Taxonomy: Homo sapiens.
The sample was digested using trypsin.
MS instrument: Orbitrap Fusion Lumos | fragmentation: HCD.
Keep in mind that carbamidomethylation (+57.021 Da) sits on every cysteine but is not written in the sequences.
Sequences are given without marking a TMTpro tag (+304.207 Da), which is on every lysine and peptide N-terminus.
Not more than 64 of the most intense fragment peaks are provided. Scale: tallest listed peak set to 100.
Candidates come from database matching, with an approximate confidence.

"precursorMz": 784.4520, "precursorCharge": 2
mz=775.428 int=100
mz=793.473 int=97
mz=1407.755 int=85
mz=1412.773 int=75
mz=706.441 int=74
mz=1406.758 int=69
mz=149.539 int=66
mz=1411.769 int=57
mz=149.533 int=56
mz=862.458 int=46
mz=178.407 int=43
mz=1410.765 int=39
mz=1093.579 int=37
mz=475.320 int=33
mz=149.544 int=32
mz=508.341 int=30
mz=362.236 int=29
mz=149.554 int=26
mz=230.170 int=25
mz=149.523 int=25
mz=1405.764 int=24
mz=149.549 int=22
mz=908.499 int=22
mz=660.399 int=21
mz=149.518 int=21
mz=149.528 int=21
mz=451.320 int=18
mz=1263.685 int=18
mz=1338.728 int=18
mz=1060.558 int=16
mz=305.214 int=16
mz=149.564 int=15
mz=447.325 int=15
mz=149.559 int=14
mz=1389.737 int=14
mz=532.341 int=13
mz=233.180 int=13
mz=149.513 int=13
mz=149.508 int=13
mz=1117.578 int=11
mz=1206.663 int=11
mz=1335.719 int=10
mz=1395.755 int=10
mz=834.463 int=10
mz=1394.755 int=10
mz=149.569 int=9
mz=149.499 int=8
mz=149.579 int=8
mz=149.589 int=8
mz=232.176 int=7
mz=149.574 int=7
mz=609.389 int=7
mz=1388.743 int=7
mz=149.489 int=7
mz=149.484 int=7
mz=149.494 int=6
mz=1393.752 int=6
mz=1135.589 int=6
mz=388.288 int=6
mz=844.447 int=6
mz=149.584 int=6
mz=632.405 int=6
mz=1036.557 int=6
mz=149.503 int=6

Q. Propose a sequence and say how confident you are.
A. GIGQDSPTGK 99%

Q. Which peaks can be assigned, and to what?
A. whole tag = 305.21, b1 = 362.24, a2 = 447.33, y1 = 451.32, b2 = 475.32, y2 = 508.34, b3 = 532.34, y3 = 609.39, a4 = 632.41, b4 = 660.40, y4 = 706.44, b5 = 775.43, y5 = 793.47, a6 = 834.46, b6-H2O = 844.45, b6 = 862.46, y6 = 908.50, y7 = 1036.56, b8 = 1060.56, y8 = 1093.58, b9 = 1117.58, y9 = 1206.66